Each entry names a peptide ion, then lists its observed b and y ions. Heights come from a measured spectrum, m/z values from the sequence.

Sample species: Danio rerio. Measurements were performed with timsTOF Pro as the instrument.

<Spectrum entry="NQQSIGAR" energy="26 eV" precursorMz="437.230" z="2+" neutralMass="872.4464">
<masses>759.411 699.342 631.352 503.294 458.199 416.262 371.167 303.178 246.156 243.109</masses>
<heights>0.245 0.053 1.000 0.936 0.149 0.356 0.282 0.713 0.096 0.511</heights>
<assignment>"y7+" "b7+" "y6+" "y5+" "b4+" "y4+" "b3+" "y3+" "y2+" "b2+"</assignment>
</Spectrum>

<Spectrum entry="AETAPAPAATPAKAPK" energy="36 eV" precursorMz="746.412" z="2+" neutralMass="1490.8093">
<masses>1291.737 1248.658 1190.689 1119.652 1049.526 1022.599 951.562 881.436 854.509 783.472 712.435 709.352 611.388 541.262 514.335 470.225 443.298 373.172 315.203 302.135 244.166 201.087</masses>
<heights>0.113 0.118 0.113 0.404 0.192 0.123 0.532 0.094 0.153 0.458 0.236 0.167 0.700 0.360 0.167 0.537 0.177 0.507 0.202 1.000 0.320 0.044</heights>
<assignment>"y14+" "b14+" "y13+" "y12+" "b12+" "y11+" "y10+" "b10+" "y9+" "y8+" "y7+" "b8+" "y6+" "b6+" "y5+" "b5+" "y4+" "b4+" "y3+" "b3+" "y2+" "b2+"</assignment>
</Spectrum>

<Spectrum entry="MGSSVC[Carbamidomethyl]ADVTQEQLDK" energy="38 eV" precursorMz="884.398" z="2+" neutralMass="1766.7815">
<masses>1579.727 1306.594 1146.564 1075.527 960.500 907.365 861.431 808.296 760.384 693.269 632.325 622.232 503.282 462.202 375.224 276.101 262.140</masses>
<heights>0.648 0.167 0.204 0.463 0.185 0.611 0.185 0.519 0.926 0.648 0.815 0.685 0.241 0.204 0.852 1.000 0.741</heights>
<assignment>"y14+" "y11+" "y10+" "y9+" "y8+" "b9+" "y7+" "b8+" "y6+" "b7+" "y5+" "b6+" "y4+" "b5+" "y3+" "b3+" "y2+"</assignment>
</Spectrum>

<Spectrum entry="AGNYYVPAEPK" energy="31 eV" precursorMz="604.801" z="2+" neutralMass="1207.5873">
<masses>1137.557 966.493 803.430 668.304 640.366 569.235 541.298 444.245 406.172 373.208 244.166 243.109</masses>
<heights>0.016 0.061 0.129 0.073 0.491 0.066 1.000 0.079 0.050 0.195 0.093 0.016</heights>
<assignment>"y10+" "y8+" "y7+" "b6+" "y6+" "b5+" "y5+" "y4+" "b4+" "y3+" "y2+" "b3+"</assignment>
</Spectrum>

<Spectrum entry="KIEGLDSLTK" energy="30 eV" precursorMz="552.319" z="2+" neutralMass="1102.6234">
<masses>975.536 957.525 862.452 856.477 743.393 733.409 676.388 656.361 563.304 541.334 448.277 428.250 371.229 361.245 248.160 242.186</masses>
<heights>0.451 0.229 0.877 0.402 0.303 1.000 0.090 0.213 0.500 0.238 0.606 0.082 0.213 0.410 0.475 0.647</heights>
<assignment>"y9+" "b9+" "y8+" "b8+" "b7+" "y7+" "y6+" "b6+" "y5+" "b5+" "y4+" "b4+" "b3+" "y3+" "y2+" "b2+"</assignment>
</Spectrum>